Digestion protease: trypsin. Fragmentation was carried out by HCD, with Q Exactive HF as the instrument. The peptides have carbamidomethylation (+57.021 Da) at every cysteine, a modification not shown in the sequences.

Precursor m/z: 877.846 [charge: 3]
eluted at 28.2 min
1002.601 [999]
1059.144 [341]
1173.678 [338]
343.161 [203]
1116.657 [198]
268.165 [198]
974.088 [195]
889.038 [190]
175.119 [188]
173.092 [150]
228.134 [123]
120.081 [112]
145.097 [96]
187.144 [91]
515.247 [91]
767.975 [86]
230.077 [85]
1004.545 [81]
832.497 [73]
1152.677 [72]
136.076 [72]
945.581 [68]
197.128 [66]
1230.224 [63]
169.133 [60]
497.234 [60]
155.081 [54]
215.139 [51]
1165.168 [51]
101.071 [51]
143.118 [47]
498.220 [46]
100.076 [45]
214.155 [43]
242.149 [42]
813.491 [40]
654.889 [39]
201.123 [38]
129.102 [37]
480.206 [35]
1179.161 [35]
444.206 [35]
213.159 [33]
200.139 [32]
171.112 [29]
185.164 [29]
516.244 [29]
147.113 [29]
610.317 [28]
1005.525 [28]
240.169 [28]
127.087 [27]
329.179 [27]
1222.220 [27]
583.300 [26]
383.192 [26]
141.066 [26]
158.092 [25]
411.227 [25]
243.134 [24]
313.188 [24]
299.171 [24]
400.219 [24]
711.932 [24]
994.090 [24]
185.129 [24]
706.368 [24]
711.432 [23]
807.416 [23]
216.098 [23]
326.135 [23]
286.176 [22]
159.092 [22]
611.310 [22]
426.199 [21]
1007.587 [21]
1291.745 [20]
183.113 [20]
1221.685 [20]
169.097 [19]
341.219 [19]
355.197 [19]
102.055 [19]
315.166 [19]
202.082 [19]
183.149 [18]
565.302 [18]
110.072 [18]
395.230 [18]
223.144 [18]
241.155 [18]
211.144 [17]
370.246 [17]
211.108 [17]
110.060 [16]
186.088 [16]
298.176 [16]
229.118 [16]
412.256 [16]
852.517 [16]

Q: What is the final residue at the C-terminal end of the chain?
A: R, that is, arginine.

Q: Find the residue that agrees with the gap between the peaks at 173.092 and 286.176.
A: Observed 113.084, residue mass 113.084, matched to leucine or isoleucine (L/I).

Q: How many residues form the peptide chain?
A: Residues: 24.

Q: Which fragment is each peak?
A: 101.071 [imm. Q] | 102.055 [imm. E] | 143.118 [int IG-CO] | 145.097 [a2] | 155.081 [b2-H2O] | 158.092 [y1-NH3] | 171.112 [int IG] | 173.092 [b2] | 175.119 [y1] | 183.149 [int PL-CO] | 185.164 [int LV-CO] | 186.088 [int QG] | 187.144 [int TI-CO] | 197.128 [int TI-H2O] | 200.139 [int IN-CO] | 201.123 [int DI-CO] | 202.082 [int ND-CO] | 211.144 [int PL] | 213.159 [int LV] | 215.139 [int TI] | 228.134 [int IN] | 229.118 [int DI] | 230.077 [int ND] | 243.134 [int LE] | 268.165 [b3-H2O] | 286.176 [b3] | 299.171 [int QGI] | 329.179 [int TIN] | 341.219 [int IGGI] | 343.161 [int IND] | 370.246 [y3-NH3] | 383.192 [b4-NH3] | 400.219 [b4] | 412.256 [int QGIL] | 444.206 [int TIND] | 497.234 [b5-H2O] | 498.220 [b5-NH3] | 515.247 [b5] | 610.317 [b6-H2O] | 654.889 [y11++] | 711.432 [y12++] | 711.932 [y12++ 13C] | 767.975 [y13++] | 813.491 [y7] | 832.497 [y14++] | 889.038 [y15++] | 945.581 [y16++] | 974.088 [y17++] | 994.090 [y18-NH3++] | 1002.601 [y18++] | 1059.144 [y19++] | 1116.657 [y20++] | 1152.677 [y10] | 1165.168 [y21-NH3++] | 1173.678 [y21++] | 1230.224 [y22++] | 1291.745 [y11-NH3]

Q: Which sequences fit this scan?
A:
1. ATINDIGGILELIRPLEQQGILVR, probability 99%

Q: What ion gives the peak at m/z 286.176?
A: Peak at m/z 286.176, assigned b3: the first 3 residues (ATI), charge 1+.

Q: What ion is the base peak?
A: m/z: 1002.601 | Ion: y18++ | Description: the last 18 residues (GGILELIRPLEQQGILVR), charge 2+

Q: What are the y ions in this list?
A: y1, y7, y10, y11, y12, y13, y14, y15, y16, y17, y18, y19, y20, y21 and y22.